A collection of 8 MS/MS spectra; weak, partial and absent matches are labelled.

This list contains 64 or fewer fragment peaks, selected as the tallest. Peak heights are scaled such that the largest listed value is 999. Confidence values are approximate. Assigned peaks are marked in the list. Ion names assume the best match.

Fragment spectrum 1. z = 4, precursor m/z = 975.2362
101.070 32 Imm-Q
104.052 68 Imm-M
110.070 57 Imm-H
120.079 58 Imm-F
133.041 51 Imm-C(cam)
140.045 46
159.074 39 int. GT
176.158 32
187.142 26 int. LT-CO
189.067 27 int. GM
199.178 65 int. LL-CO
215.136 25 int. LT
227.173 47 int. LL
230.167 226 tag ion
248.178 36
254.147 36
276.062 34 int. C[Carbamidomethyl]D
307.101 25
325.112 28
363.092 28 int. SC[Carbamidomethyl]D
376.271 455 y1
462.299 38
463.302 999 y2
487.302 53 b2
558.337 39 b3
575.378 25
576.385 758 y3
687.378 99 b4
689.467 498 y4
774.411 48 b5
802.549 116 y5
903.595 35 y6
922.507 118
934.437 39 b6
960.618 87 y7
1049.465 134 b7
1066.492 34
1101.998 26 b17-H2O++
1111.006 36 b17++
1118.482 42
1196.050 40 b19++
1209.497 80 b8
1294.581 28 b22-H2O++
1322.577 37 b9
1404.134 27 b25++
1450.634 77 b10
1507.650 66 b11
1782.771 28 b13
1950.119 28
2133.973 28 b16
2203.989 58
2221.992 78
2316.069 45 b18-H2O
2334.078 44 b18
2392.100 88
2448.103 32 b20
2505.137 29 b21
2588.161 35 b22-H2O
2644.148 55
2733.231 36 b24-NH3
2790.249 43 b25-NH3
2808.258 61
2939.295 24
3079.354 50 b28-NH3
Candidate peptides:
- K[TMT6plex]EAESC[Carbamidomethyl]DC[Carbamidomethyl]IQGFQLTHSLGGGTGSGMGTLLISK[TMT6plex] (about even, 50%)
- K[TMT6plex]EAESC[Carbamidomethyl]DC[Carbamidomethyl]LQGFQLTHSLGGGTGSGMGTLLISK[TMT6plex] (about even, 50%)
Leucine and isoleucine cannot be told apart here.

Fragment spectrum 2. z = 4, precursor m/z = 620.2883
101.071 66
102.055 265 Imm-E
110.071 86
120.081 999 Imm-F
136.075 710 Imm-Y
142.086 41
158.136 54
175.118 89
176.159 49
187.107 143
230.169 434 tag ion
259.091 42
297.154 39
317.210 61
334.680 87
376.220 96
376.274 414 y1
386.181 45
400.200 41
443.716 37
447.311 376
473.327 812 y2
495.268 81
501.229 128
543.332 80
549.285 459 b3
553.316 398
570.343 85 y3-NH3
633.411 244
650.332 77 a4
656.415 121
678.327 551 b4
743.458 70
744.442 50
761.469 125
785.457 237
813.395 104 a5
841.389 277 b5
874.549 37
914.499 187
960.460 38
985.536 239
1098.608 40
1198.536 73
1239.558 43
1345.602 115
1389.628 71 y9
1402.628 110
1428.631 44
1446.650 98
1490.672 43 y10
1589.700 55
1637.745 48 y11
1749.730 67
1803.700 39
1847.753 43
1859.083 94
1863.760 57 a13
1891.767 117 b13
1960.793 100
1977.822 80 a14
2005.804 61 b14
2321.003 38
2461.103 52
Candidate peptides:
- [TMT6plex]-FGDEYFTFITEC[Carbamidomethyl]NNPK[TMT6plex] plus a calcium ion in place of two protons (+37.947 Da), site not determined (highly likely, 90%)

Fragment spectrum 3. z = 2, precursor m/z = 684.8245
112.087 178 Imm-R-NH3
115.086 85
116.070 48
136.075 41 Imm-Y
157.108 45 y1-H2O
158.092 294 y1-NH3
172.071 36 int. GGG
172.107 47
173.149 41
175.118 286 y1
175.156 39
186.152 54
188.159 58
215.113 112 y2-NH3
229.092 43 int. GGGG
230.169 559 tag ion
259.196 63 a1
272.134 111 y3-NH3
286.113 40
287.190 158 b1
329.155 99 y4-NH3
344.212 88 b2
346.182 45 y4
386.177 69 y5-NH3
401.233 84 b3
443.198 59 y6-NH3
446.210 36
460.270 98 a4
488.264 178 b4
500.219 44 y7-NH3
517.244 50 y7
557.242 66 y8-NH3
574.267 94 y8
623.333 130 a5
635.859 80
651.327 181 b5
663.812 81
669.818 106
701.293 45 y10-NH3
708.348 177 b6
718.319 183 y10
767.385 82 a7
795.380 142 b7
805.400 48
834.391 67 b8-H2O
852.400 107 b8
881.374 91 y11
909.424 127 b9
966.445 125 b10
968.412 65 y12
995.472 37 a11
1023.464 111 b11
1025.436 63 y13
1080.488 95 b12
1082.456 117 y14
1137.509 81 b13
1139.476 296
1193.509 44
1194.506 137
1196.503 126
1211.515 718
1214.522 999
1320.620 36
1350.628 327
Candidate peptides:
- [TMT6plex]-GGGSYGSGGGGGGGR (almost certain, 99%)
Intensity explained: 59%

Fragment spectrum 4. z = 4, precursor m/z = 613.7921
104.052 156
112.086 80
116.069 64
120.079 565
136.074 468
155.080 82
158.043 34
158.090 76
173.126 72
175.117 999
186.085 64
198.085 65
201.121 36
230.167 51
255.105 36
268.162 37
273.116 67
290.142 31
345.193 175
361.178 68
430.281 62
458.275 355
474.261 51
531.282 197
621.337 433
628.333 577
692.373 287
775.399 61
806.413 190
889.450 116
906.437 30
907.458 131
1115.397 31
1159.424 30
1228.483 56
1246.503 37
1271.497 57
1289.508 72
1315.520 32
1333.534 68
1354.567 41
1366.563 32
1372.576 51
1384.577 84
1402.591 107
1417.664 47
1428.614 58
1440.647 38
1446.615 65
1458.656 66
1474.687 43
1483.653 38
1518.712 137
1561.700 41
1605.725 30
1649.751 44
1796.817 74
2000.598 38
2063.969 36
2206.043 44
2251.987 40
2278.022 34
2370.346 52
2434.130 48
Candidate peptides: unassigned

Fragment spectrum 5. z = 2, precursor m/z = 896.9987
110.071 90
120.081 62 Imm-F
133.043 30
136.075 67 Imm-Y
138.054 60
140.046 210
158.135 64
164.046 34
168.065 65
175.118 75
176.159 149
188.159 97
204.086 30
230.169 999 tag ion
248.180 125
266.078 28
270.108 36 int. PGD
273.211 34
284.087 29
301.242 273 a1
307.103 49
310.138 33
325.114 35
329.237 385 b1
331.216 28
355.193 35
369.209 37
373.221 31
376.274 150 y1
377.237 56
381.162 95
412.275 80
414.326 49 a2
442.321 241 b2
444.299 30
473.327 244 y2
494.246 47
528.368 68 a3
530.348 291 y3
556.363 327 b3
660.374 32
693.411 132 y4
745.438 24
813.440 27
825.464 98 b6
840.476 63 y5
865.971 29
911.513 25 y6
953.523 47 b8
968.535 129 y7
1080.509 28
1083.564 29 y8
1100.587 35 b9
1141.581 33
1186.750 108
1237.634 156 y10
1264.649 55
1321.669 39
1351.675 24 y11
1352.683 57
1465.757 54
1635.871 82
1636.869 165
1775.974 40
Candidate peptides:
- [TMT6plex]-VLNPGDGAFYGPK[TMT6plex] (almost certain, 99%)
Intensity explained: 62%

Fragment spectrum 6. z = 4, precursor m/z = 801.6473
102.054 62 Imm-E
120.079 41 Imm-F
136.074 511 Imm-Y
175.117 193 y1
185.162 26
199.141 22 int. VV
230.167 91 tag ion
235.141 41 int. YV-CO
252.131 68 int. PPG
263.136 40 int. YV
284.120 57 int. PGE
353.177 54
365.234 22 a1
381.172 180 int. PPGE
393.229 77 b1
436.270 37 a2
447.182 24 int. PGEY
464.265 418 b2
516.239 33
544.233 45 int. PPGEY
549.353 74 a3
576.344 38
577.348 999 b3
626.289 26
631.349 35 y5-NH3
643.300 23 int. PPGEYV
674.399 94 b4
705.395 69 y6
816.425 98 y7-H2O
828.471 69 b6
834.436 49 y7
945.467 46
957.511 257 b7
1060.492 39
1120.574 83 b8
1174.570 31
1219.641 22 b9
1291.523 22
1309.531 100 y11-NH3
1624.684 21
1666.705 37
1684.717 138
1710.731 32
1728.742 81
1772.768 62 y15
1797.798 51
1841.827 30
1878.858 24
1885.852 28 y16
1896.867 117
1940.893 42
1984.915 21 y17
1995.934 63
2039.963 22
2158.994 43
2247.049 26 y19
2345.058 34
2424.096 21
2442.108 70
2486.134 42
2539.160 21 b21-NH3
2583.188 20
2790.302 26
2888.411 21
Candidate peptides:
- [TMT6plex]-YALPPGEYVVIPTTFNPNEEGNFVLR plus a calcium ion in place of two protons (+37.947 Da), site not determined (highly likely, 90%)

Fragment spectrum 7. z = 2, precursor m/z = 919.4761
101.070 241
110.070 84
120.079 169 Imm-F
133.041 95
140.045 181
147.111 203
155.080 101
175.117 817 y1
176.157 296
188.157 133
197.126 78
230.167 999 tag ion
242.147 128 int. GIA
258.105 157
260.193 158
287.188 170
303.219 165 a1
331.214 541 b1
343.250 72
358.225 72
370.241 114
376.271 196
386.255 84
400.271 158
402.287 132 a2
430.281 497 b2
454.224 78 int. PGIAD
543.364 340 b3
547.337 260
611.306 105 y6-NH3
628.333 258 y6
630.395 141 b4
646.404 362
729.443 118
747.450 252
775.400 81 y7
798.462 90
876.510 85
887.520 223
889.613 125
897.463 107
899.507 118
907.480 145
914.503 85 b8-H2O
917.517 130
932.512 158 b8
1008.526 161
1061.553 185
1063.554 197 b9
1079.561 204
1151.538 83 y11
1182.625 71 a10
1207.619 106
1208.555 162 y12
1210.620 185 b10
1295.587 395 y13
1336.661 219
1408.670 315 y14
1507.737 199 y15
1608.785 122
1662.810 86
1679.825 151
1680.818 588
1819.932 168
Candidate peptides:
- [TMT6plex]-TVLSGGSTMFPGIADR (almost certain, 99%)
Intensity explained: 49%

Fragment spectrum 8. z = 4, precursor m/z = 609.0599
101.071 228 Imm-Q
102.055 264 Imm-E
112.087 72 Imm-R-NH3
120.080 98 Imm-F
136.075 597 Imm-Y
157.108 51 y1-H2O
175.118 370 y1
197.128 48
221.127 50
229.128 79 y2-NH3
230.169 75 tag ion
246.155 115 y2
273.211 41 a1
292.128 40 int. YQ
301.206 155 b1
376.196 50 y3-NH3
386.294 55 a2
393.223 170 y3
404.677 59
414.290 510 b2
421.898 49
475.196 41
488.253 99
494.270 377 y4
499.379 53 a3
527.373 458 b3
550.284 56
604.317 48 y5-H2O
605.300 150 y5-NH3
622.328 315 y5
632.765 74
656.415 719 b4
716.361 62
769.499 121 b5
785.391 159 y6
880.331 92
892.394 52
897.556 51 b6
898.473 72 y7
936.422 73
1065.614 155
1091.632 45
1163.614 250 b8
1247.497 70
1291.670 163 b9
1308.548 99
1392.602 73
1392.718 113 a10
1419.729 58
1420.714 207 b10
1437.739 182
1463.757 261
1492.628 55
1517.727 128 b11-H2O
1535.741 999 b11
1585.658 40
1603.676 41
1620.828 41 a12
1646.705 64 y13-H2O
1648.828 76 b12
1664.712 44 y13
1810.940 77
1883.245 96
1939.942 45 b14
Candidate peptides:
- [TMT6plex]-ALLELQLDQEDLYQTFAR and a calcium ion in place of two protons (+37.947 Da), position not fixed by the fragments (highly likely, 90%)

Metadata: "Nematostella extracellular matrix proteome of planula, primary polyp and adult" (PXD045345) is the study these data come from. The sample material stems from Nematostella vectensis. Mesoglea decellularized with N-lauryl-sarcosinate and water washes; proteins solubilized in 1 M DTT at 90 °C, TCA precipitated, SP3 trypsin digestion, TMT10plex labelling pooled as TMT9plex, offline high pH RP fractionation, LC-MS/MS on Q Exactive. Cleavage enzyme: trypsin. Acquisition instrument: Q Exactive.